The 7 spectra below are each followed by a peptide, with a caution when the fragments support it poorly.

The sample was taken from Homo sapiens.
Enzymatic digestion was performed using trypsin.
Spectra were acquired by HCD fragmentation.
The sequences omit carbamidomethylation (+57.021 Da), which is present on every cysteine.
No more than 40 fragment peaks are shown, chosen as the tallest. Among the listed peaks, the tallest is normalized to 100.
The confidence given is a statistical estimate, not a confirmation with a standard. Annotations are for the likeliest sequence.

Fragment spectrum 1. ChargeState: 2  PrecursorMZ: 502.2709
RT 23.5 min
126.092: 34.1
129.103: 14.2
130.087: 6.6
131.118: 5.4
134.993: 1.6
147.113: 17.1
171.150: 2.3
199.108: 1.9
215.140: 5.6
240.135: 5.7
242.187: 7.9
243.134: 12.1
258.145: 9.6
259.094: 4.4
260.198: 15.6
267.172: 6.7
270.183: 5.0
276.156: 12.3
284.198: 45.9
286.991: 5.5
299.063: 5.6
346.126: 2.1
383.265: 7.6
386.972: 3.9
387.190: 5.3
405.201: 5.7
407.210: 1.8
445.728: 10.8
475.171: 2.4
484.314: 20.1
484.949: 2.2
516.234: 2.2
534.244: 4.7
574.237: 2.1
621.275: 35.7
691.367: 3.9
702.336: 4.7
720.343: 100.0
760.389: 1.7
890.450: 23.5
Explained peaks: 147.113 -> y1; 276.156 -> y2; 405.201 -> y3; 534.244 -> y4; 621.275 -> y5; 720.343 -> y6; 890.450 -> y7; 445.728 -> y7++; 284.198 -> b2; 383.265 -> b3; 129.103 -> y1-H2O; 130.087 -> y1-NH3; 258.145 -> y2-H2O; 387.190 -> y3-H2O; 516.234 -> y4-H2O; 702.336 -> y6-H2O; 267.172 -> b2-NH3; 242.187 -> internal K(ac)V-CO; 259.094 -> internal EE; 270.183 -> internal K(ac)V; 346.126 -> internal SEE; 475.171 -> internal SEEE; 126.092 -> Imm-K(ac)-NH3
Best match: LK(ac)VSEEEK - 55%; or (ac)-LKVSEEEK - 40%
Protein's organism: Homo sapiens

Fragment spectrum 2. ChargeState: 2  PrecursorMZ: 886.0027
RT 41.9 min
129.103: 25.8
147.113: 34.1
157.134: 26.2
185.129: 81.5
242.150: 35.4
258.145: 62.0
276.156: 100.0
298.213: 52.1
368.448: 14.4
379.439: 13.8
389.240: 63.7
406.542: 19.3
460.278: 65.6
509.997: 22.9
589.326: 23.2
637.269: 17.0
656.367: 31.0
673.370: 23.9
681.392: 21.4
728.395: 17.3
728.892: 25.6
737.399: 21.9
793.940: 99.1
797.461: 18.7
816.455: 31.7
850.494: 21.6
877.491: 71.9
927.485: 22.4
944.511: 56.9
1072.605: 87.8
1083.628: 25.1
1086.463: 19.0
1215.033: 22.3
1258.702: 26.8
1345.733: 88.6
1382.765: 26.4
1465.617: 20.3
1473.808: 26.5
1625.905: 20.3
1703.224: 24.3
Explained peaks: 147.113 -> y1; 276.156 -> y2; 389.240 -> y3; 460.278 -> y4; 589.326 -> y5; 816.455 -> y7; 944.511 -> y8; 1072.605 -> y9; 1258.702 -> y11; 1345.733 -> y12; 673.370 -> y12++; 1473.808 -> y13; 737.399 -> y13++; 793.940 -> y14++; 850.494 -> y15++; 185.129 -> b2; 298.213 -> b3; 1083.628 -> b10; 656.367 -> b12++; 1382.765 -> b13; 129.103 -> y1-H2O; 258.145 -> y2-H2O; 927.485 -> y8-NH3; 728.395 -> y13-H2O++; 728.892 -> y13-NH3++; 681.392 -> b7-H2O; 157.134 -> a2; 877.491 -> precursor-NH3++; 242.150 -> internal LQ
Best match: ALLQSSVKQQVEAIEK - 99%
Mods: none
Monoisotopic mass: 1769.9887 Da
Precursor mass error: +1.2 ppm
Cleavages seen: 14 of 15
Protein's organism: Homo sapiens

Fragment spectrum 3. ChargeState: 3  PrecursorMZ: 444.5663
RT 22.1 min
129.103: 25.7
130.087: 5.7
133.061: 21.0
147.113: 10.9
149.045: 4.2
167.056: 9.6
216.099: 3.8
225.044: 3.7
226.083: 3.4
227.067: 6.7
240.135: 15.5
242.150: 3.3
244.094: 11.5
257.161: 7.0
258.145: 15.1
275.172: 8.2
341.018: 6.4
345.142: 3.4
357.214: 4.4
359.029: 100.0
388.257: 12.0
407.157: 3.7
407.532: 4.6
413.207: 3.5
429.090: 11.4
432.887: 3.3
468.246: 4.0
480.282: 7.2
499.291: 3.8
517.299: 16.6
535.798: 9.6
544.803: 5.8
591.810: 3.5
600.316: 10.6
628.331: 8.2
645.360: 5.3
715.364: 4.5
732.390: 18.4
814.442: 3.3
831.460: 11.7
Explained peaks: 147.113 -> y1; 275.172 -> y2; 388.257 -> y3; 517.299 -> y4; 645.360 -> y5; 732.390 -> y6; 831.460 -> y7; 480.282 -> y8++; 544.803 -> y9++; 244.094 -> b2; 129.103 -> y1-H2O; 130.087 -> y1-NH3; 257.161 -> y2-H2O; 258.145 -> y2-NH3; 499.291 -> y4-H2O; 628.331 -> y5-NH3; 715.364 -> y6-NH3; 535.798 -> y9-H2O++; 600.316 -> y10-NH3++; 226.083 -> b2-H2O; 227.067 -> b2-NH3; 216.099 -> a2; 345.142 -> a3; 242.150 -> internal IQ; 357.214 -> internal EKV
Best match: DQEKVSQEIQK - 99%
Mods: none
Monoisotopic mass: 1330.6729 Da
Precursor mass error: +3.2 ppm
Cleavages seen: 9 of 10
Protein's organism: Homo sapiens

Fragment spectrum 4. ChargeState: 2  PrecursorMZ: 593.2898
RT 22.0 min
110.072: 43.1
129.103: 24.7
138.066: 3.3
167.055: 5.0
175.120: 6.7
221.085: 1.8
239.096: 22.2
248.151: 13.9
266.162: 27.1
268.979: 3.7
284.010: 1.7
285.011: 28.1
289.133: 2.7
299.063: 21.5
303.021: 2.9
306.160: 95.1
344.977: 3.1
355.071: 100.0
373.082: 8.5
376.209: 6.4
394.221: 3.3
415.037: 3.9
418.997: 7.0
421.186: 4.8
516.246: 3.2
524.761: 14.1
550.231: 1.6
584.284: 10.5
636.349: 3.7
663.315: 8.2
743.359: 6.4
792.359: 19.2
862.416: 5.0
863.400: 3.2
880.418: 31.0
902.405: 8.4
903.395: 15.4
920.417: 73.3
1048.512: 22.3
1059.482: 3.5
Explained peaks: 175.120 -> y1; 306.160 -> y2; 421.186 -> y3; 550.231 -> y4; 663.315 -> y5; 792.359 -> y6; 920.417 -> y7; 1048.512 -> y8; 524.761 -> y8++; 266.162 -> b2; 394.221 -> b3; 636.349 -> b5; 880.418 -> b7; 289.133 -> y2-NH3; 902.405 -> y7-H2O; 903.395 -> y7-NH3; 516.246 -> y8-NH3++; 248.151 -> b2-H2O; 376.209 -> b3-H2O; 862.416 -> b7-H2O; 863.400 -> b7-NH3; 584.284 -> precursor-H2O++; 110.072 -> Imm-H
Best match: HKQELEDMR - 99%
Mods: none
Monoisotopic mass: 1184.5608 Da
Precursor mass error: +3.6 ppm
Cleavages seen: 8 of 8
Protein's organism: Homo sapiens

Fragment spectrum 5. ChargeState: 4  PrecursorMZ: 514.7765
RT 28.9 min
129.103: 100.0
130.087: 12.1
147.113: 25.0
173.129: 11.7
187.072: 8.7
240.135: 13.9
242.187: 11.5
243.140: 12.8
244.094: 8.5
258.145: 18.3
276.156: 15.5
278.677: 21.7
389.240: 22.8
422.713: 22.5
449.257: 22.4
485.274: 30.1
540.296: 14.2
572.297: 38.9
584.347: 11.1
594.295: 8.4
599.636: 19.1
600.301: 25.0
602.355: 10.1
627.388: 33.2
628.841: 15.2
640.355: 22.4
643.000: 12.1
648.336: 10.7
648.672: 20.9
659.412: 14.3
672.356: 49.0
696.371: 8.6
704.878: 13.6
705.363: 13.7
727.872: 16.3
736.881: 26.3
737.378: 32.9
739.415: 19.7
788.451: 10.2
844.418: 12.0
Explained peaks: 147.113 -> y1; 276.156 -> y2; 389.240 -> y3; 602.355 -> y5; 739.415 -> y6; 572.297 -> y9++; 628.841 -> y10++; 672.356 -> y11++; 736.881 -> y12++; 648.336 -> y16+++; 242.187 -> b2; 485.274 -> b4; 243.140 -> b4++; 584.347 -> b5; 727.872 -> b12++; 129.103 -> y1-H2O; 130.087 -> y1-NH3; 258.145 -> y2-H2O; 540.296 -> y9-CH4SO++; 640.355 -> y11-CH4SO++; 704.878 -> y12-CH4SO++; 244.094 -> internal QD; 648.672 -> y16+++ isotope; 737.378 -> y12++ isotope
Best match: IKQDVESLM(ox)EKHNVLEK - 99%
Mods: oxidation on M9
Monoisotopic mass: 2055.0670 Da
Precursor mass error: +4.8 ppm
Cleavages seen: 12 of 16
Protein's organism: Homo sapiens

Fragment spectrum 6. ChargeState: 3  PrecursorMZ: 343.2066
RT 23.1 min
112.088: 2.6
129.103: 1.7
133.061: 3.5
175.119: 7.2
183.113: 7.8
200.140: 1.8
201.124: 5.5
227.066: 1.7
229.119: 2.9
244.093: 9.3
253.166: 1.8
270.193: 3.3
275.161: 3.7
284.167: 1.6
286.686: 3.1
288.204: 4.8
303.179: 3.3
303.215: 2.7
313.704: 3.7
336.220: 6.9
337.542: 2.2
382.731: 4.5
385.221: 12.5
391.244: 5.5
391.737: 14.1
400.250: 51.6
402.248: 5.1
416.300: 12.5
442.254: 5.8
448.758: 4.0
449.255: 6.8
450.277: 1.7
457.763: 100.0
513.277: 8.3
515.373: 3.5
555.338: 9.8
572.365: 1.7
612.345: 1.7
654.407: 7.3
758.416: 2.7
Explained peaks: 175.119 -> y1; 303.179 -> y2; 572.365 -> y4; 286.686 -> y4++; 336.220 -> y5++; 400.250 -> y6++; 457.763 -> y7++; 229.119 -> b2; 442.254 -> y3-NH3; 555.338 -> y4-NH3; 654.407 -> y5-NH3; 391.737 -> y6-NH3++; 448.758 -> y7-H2O++; 449.255 -> y7-NH3++; 201.124 -> a2; 244.093 -> internal DQ; 270.193 -> internal IR; 112.088 -> Imm-R-NH3
Best match: LDQVIRQR - 99%
Mods: none
Monoisotopic mass: 1026.5934 Da
Precursor mass error: +4.4 ppm
Cleavages seen: 6 of 7
Protein's organism: Homo sapiens

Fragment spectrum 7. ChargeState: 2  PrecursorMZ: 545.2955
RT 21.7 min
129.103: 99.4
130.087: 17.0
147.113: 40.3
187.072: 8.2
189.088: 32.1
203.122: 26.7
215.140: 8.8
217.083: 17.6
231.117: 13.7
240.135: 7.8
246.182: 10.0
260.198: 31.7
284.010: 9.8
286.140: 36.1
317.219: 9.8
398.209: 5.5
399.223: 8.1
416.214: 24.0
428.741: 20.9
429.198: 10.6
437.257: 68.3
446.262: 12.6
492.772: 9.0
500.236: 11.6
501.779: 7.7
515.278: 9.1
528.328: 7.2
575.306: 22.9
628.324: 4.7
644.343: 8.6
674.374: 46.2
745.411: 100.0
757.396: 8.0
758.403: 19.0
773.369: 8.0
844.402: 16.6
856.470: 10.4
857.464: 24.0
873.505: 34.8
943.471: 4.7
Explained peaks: 147.113 -> y1; 246.182 -> y2; 317.219 -> y3; 446.262 -> y4; 575.306 -> y5; 674.374 -> y6; 745.411 -> y7; 873.505 -> y8; 437.257 -> y8++; 501.779 -> y9++; 217.083 -> b2; 416.214 -> b4; 515.278 -> b5; 773.369 -> b7; 844.402 -> b8; 943.471 -> b9; 129.103 -> y1-H2O; 130.087 -> y1-NH3; 428.741 -> y8-NH3++; 492.772 -> y9-H2O++; 189.088 -> a2; 429.198 -> internal AVEE
Best match: SEKAVEEAVK - 99%
Mods: none
Monoisotopic mass: 1088.5714 Da
Precursor mass error: +4.7 ppm
Cleavages seen: 9 of 9
Protein's organism: Homo sapiens